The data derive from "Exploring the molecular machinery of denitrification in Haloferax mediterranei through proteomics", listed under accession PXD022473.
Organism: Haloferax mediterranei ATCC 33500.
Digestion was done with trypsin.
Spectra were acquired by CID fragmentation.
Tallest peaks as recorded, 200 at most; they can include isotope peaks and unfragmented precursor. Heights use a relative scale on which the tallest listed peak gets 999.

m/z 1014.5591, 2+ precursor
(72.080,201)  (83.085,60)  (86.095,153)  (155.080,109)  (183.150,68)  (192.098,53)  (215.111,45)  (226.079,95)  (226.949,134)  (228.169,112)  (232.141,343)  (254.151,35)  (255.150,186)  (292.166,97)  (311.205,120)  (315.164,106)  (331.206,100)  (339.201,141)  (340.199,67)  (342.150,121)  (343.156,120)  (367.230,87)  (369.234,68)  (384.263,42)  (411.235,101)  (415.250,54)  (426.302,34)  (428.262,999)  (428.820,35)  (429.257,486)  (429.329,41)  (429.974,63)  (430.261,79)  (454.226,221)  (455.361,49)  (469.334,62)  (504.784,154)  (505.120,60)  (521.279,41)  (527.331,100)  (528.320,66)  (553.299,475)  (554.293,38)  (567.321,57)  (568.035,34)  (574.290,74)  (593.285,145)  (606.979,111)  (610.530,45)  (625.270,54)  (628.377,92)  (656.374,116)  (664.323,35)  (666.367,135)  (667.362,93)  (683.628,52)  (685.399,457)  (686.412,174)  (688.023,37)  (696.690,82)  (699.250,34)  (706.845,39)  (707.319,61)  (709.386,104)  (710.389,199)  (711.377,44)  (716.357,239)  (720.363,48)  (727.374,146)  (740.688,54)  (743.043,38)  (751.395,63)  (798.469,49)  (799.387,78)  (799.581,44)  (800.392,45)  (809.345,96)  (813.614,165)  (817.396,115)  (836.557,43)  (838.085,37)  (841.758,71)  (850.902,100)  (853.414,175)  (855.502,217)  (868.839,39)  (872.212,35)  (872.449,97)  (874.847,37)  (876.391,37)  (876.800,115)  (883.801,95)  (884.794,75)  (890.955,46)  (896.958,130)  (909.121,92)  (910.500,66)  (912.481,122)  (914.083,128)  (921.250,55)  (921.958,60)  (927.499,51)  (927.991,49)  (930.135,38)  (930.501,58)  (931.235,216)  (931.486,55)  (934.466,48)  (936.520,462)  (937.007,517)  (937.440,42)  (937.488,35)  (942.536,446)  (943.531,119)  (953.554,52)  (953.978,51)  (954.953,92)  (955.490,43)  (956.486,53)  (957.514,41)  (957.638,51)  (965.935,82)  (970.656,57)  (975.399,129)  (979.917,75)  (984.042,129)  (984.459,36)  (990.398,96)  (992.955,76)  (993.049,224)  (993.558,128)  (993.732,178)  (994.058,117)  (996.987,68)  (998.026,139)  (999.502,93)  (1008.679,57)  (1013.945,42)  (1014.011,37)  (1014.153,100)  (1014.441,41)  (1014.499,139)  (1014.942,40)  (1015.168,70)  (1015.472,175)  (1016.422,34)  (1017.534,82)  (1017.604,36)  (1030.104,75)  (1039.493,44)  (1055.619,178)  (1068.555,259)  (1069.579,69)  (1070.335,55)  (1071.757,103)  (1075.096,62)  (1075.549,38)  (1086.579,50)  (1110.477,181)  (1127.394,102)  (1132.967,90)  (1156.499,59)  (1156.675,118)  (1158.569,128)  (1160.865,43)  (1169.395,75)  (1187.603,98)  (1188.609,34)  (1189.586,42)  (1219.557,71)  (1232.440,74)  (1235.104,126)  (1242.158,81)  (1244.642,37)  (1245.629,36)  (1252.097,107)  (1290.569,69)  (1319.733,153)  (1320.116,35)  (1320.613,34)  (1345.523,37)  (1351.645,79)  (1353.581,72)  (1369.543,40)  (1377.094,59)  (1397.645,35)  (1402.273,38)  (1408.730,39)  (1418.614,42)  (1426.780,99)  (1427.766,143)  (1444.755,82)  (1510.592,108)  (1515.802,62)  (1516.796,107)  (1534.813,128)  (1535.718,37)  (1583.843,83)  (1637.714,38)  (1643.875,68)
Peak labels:
ion	m/z
imm V	72.080
imm L/I	86.095
y2-NH3	215.111
y2	232.141
b2	254.151
internal SGIG	315.164
y3	331.206
internal PIQ	339.201
b3	367.230
y4-NH3	411.235
y4	428.262
internal PIQD	454.226
y5	527.331
y11(2+)	528.320
internal PIQDV	553.299
b5-NH3	593.285
y6	628.377
y7	685.399
b6	709.386
internal PIQDVY	716.357
y9	855.502
b7	872.449
y18-H2O(2+)	927.499
y18(2+)	936.520
y10	942.536
y10 13C	943.531
b8-H2O	955.490
y11	1055.619
b9	1086.579
y12	1156.675
y13	1319.733
y15-H2O	1515.802
y15-NH3	1516.796
b15-NH3	1583.843
y16-H2O	1643.875
Rank 1: [+43.0058]-LPIQDVYTISGIGTVPVGR - 45%; or [+43.0058]-IPIQDVYTISGIGTVPVGR - 45%
Measured neutral mass: 2027.104 Da